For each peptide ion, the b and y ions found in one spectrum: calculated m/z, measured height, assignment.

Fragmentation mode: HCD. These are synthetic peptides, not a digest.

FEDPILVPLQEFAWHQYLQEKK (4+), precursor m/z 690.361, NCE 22
(649.004) 100 y15(3+)
(973.002) 91 y15(2+)
(715.366) 41 b6
(814.435) 30 b7
(867.934) 15 y13(2+)
(682.027) 10 y16(3+)
(1022.536) 9 y16(2+)
(789.767) 8 y19(3+)
(803.904) 8 y12(2+)
(602.282) 7 b5
(828.109) 7 y20(3+)
(277.118) 5 b2
(392.145) 5 b3
(739.383) 5 y11(2+)
(924.476) 5 y14(2+)
(757.416) 3 y18(3+)
(665.849) 2 y10(2+)
(1079.078) 2 y17(2+)
(1135.620) 2 y18(2+)
(578.958) 1 y13(3+)

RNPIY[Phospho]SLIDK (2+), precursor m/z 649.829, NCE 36
(262.140) 100 y2
(924.434) 76 b7
(147.113) 58 y1
(271.151) 45 b2
(811.350) 38 b6
(1037.518) 38 b8
(1152.545) 38 b9
(481.288) 28 b4
(375.224) 18 y3
(362.663) 17 b5(2+)
(724.318) 15 b5
(1028.506) 11 y8
(406.179) 4 b6(2+)
(818.370) 3 y6
(575.340) 2 y5

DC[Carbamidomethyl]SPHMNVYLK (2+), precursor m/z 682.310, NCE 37
(147.113) 100 y1
(941.360) 76 b8
(842.292) 73 b7
(260.197) 46 y2
(767.412) 44 y6
(276.065) 43 b2
(452.739) 43 y7(2+)
(597.209) 28 b5
(1001.524) 26 y8
(501.265) 25 y8(2+)
(423.260) 23 y3

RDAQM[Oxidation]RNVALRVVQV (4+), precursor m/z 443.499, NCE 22
(551.970) 100 b14(3+)
(509.284) 78 b13(3+)
(443.239) 28 b11(3+)
(494.243) 19 b8(2+)
(118.086) 10 y1
(476.261) 9 b12(3+)
(444.709) 7 b7(2+)
(529.762) 5 b9(2+)
(329.831) 2 b8(3+)
(353.510) 2 b9(3+)
(500.621) 2 y13(3+)

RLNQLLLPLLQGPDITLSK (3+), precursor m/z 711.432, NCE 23
(851.546) 100 b7
(830.462) 87 y8
(641.374) 82 y12(2+)
(738.462) 36 b6
(474.803) 34 b8(2+)
(958.520) 33 y9
(773.440) 29 y7
(531.345) 27 b9(2+)
(1061.683) 26 b9
(587.887) 23 b10(2+)
(426.277) 22 b7(2+)
(680.427) 22 b12(2+)
(1281.741) 21 y12
(369.735) 15 b6(2+)
(1071.604) 12 y10
(479.764) 11 y9(2+)
(536.306) 10 y10(2+)
(1174.767) 10 b10
(625.378) 9 b5
(651.916) 9 b11(2+)
(697.916) 8 y13(2+)
(387.224) 6 y7(2+)
(448.277) 6 y4
(234.145) 5 y2
(313.193) 4 b5(2+)
(147.113) 3 y1
(347.229) 3 y3
(1184.688) 3 y11
(415.735) 2 y8(2+)
(561.361) 2 y5
(1302.826) 2 b11
(1359.847) 2 b12
(512.294) 1 b4

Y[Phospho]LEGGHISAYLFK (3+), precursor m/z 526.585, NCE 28
(611.317) 100 y11(2+)
(546.795) 64 y10(2+)
(728.398) 33 y6
(294.181) 24 y2
(667.859) 24 y12(2+)
(357.121) 21 b2
(841.482) 18 y7
(147.113) 17 y1
(518.285) 8 y9(2+)
(489.774) 6 y8(2+)
(641.366) 6 y5

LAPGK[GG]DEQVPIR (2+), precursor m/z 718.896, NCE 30
(626.836) 100 y10(2+)
(385.256) 10 y3
(662.354) 6 y11(2+)
(856.452) 5 y7
(1155.612) 4 y9
(1252.664) 4 y10
(741.425) 3 y6
(185.128) 2 b2
(484.324) 2 y4
(549.799) 2 y8(2+)
(578.309) 2 y9(2+)
(612.383) 2 y5
(1098.590) 2 y8
(175.119) 1 y1

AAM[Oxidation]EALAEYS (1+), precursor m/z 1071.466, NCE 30
(490.197) 100 b5
(419.159) 69 b4
(603.281) 61 b6
(674.318) 33 b7
(290.117) 20 b3
(803.360) 17 b8
(269.113) 7 y2
(143.081) 2 b2

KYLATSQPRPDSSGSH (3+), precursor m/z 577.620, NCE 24
(801.879) 100 y15(2+)
(720.347) 76 y14(2+)
(663.805) 38 y13(2+)
(156.077) 24 y1
(788.392) 24 b15(2+)
(628.287) 19 y12(2+)
(292.166) 10 b2
(405.250) 10 b3
(629.333) 5 b11(2+)

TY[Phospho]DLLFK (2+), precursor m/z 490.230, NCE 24
(294.181) 100 y2
(635.376) 96 y5
(878.406) 73 y6
(147.113) 72 y1
(573.196) 72 b4
(460.112) 59 b3
(345.085) 55 b2
(686.280) 38 b5
(407.265) 36 y3
(520.349) 22 y4
(833.348) 8 b6
(439.707) 1 y6(2+)

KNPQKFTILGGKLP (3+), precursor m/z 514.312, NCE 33
(116.071) 100 y1
(243.145) 28 b2
(229.155) 19 y2
(535.821) 11 b9(2+)
(656.890) 11 b12(2+)
(713.432) 11 b13(2+)
(471.293) 9 y5
(1070.636) 9 b9
(584.377) 8 y6
(468.257) 7 b4
(649.895) 7 y12(2+)
(372.214) 5 b6(2+)
(596.352) 5 b5
(957.552) 5 b8
(422.737) 4 b7(2+)
(844.468) 4 b7
(1184.679) 4 b11
(340.198) 2 b3
(743.420) 2 b6
(798.508) 2 y8
(479.279) 1 b8(2+)
(706.917) 1 y13(2+)

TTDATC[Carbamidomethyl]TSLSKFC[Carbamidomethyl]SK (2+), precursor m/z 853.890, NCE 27
(1217.565) 100 y10
(752.842) 98 y13(2+)
(695.329) 87 y12(2+)
(756.371) 69 y6
(956.487) 69 y8
(541.244) 62 y4
(1057.535) 60 y9
(1318.613) 47 y11
(394.175) 46 y3
(318.130) 36 b3
(869.455) 32 y7
(659.810) 31 y11(2+)
(234.145) 28 y2
(389.167) 26 b4
(669.339) 25 y5
(803.366) 24 y14(2+)
(490.214) 21 b5
(203.103) 18 b2
(1313.604) 12 b12
(1473.635) 8 b13
(650.245) 7 b6
(147.113) 6 y1
(609.286) 6 y10(2+)